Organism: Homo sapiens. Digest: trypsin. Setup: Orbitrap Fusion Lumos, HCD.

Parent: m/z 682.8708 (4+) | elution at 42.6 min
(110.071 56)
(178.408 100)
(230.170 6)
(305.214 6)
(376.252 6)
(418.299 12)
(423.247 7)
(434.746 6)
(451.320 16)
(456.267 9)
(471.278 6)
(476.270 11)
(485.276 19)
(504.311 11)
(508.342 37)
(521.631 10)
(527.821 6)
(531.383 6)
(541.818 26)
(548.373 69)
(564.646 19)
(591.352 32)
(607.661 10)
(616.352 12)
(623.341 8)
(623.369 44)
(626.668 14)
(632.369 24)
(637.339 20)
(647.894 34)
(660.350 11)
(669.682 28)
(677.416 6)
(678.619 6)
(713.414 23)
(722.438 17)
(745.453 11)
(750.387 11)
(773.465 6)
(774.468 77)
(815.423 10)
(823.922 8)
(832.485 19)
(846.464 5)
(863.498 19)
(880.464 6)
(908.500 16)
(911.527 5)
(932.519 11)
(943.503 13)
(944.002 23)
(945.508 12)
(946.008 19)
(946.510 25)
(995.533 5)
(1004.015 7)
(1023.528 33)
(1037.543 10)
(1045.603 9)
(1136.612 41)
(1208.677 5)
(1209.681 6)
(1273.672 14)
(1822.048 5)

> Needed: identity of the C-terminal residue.
Lysine, written K.

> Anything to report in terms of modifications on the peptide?
Yes. Present: a TMTpro tag on the N-terminus and a TMTpro tag on K19.

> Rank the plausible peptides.
[+304.2071]-AQQISHLVIMHEEGEVDGK[+304.2071]
Estimated probability: 99%
Close rivals: nothing close

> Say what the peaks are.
[(110.071, "immonium H"), (305.214, "whole tag"), (376.252, "b1+"), (451.320, "y1+"), (476.270, "b6-H2O++"), (485.276, "b6++"), (504.311, "b2+"), (508.342, "y2+"), (521.631, "b11+++"), (541.818, "b7++"), (564.646, "b12+++"), (591.352, "b8++"), (607.661, "b13+++"), (623.369, "y3+"), (626.668, "b14+++"), (632.369, "b3+"), (647.894, "b9++"), (669.682, "b15+++"), (678.619, "p-NH3++++"), (713.414, "b10++"), (722.438, "y4+"), (745.453, "b4+"), (823.922, "y12++"), (832.485, "b5+"), (846.464, "b12++"), (880.464, "y13++"), (908.500, "y6+"), (1004.015, "b15++"), (1037.543, "y7+")]

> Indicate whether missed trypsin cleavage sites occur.
No, none.

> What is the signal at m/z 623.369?
The peak at m/z 623.369 is the ion y3+, which here means the last 3 residues (DGK), charge 1+.